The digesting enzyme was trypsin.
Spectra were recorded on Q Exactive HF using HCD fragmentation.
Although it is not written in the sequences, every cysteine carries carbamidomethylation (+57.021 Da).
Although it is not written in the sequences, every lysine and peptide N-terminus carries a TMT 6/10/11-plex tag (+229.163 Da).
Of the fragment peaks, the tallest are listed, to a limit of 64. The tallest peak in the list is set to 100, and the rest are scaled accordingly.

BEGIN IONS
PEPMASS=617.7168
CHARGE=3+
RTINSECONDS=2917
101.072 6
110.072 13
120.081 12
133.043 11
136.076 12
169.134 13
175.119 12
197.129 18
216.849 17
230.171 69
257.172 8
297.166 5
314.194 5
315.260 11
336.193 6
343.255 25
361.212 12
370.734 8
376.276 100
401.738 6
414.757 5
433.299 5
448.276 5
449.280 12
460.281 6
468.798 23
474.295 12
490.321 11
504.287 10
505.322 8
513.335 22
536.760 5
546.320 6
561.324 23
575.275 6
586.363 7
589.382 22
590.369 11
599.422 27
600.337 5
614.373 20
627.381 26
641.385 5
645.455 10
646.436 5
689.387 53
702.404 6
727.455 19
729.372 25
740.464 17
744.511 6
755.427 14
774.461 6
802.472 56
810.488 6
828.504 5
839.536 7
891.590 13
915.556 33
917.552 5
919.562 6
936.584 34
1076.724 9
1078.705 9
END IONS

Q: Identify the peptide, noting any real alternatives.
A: MISQLLPVLNHK
Assignment confidence: 99%

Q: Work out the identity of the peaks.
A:
101.072: immonium Q
110.072: immonium H
169.134: internal PV-CO
197.129: internal PV
230.171: intact tag
257.172: y2++
314.194: y3++
361.212: b1
370.734: y4++
376.276: y1
460.281: y6-NH3++
468.798: y6++
474.295: b2
513.335: y2
561.324: b3
627.381: y3
689.387: b4
740.464: y4
802.472: b5
839.536: y5
915.556: b6
919.562: y6-NH3
936.584: y6

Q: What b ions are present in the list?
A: b1, b2, b3, b4, b5 and b6.

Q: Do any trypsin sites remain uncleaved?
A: None were missed.